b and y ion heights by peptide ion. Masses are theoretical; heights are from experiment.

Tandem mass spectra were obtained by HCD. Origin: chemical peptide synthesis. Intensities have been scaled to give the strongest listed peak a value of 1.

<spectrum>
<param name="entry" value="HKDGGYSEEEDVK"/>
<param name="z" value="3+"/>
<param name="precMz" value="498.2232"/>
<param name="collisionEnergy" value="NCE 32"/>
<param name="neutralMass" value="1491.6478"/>
<MZ>147.1128 219.6084 246.1812 248.1192 266.1612 310.1503 329.6508 361.2082 373.1668 381.1881 418.1876 437.6881 490.2508 495.2310 499.7193 502.2094 566.7307 619.2933 624.2442 658.2944 678.3017 745.3264 748.3359 835.3680 874.3690 998.4313 1003.4116 1132.4541 1247.4811</MZ>
<I>0.46 0.01 1.00 0.03 0.10 0.01 0.15 0.16 0.11 0.04 0.05 0.12 0.24 0.15 0.01 0.16 0.09 0.56 0.38 0.24 0.03 0.10 0.34 0.48 0.07 0.01 0.02 0.01 0.02</I>
<annotation>"y1" "b4(2+)" "y2" "b5(2+)" "b2" "y5(2+)" "b6(2+)" "y3" "b7(2+)" "b3" "y7(2+)" "b8(2+)" "y4" "b5" "y8(2+)" "b9(2+)" "b10(2+)" "y5" "b11(2+)" "b6" "y12(2+)" "b7" "y6" "y7" "b8" "y8" "b9" "b10" "b11"</annotation>
</spectrum>

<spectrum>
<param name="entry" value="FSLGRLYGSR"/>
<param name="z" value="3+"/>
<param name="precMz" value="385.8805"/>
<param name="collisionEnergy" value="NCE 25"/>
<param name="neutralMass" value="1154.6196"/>
<MZ>175.1190 235.1077 262.1510 319.1725 376.2141 404.7249 461.2669 482.2358 504.7829 561.3143 595.3198</MZ>
<I>0.02 0.05 0.01 0.02 0.01 0.17 0.63 0.02 1.00 0.01 0.01</I>
<annotation>"y1" "b2" "y2" "y3" "y6(2+)" "y7(2+)" "y8(2+)" "y4" "y9(2+)" "b5" "y5"</annotation>
</spectrum>

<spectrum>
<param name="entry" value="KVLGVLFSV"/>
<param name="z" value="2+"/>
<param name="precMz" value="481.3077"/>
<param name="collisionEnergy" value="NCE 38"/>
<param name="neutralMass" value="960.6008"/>
<MZ>118.0863 205.1183 228.1707 341.2547 352.1867 398.2762 497.3446 610.4286 757.4971 844.5291</MZ>
<I>0.59 1.00 0.05 0.16 0.05 0.07 0.47 0.47 0.10 0.03</I>
<annotation>"y1" "y2" "b2" "b3" "y3" "b4" "b5" "b6" "b7" "b8"</annotation>
</spectrum>

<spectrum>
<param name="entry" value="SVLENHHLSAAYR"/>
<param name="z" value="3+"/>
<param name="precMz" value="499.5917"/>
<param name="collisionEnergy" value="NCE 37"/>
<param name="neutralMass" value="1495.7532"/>
<MZ>175.1190 187.1077 300.1918 338.1823 409.2194 429.2344 477.7488 480.2565 534.7703 567.2885 599.2916 655.8336 680.3726 705.3679 817.4315 954.4904 1068.5333 1197.5759</MZ>
<I>0.30 0.48 0.03 0.09 0.44 0.01 0.31 0.23 0.17 0.94 0.16 0.40 1.00 0.01 0.92 0.10 0.06 0.01</I>
<annotation>"y1" "b2" "b3" "y2" "y3" "b4" "y8(2+)" "y4" "y9(2+)" "y5" "y10(2+)" "y11(2+)" "y6" "y12(2+)" "y7" "y8" "y9" "y10"</annotation>
</spectrum>

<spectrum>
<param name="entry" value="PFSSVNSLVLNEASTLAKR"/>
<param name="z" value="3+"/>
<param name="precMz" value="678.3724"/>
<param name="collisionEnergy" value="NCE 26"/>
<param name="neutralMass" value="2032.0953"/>
<MZ>175.1190 245.1284 294.6950 303.2139 332.1605 338.2110 373.7296 374.2510 419.1925 438.2509 487.3351 495.2724 518.2609 551.8144 588.3828 601.3486 632.3038 657.8906 675.4148 701.4066 719.3359 746.4519 758.4281 807.9623 832.4199 851.4783 875.4945 894.9943 931.4883 968.5286 989.5374 1044.5724 1102.6215 1201.6899 1314.7739</MZ>
<I>0.06 0.37 0.01 0.02 0.13 0.02 0.04 0.05 0.04 0.03 0.03 0.09 0.05 0.12 0.06 0.07 0.03 0.04 0.19 0.06 0.06 0.17 0.21 0.09 0.12 0.17 0.09 1.00 0.12 0.28 0.18 0.04 0.14 0.05 0.01</I>
<annotation>"y1" "b2" "y5(2+)" "y2" "b3" "y6(2+)" "y7(2+)" "y3" "b4" "y8(2+)" "y4" "y9(2+)" "b5" "y10(2+)" "y5" "y11(2+)" "b6" "y12(2+)" "y6" "y13(2+)" "b7" "y7" "y14(2+)" "y15(2+)" "b8" "y16(2+)" "y8" "y17(2+)" "b9" "y18(2+)" "y9" "b10" "y10" "y11" "y12"</annotation>
</spectrum>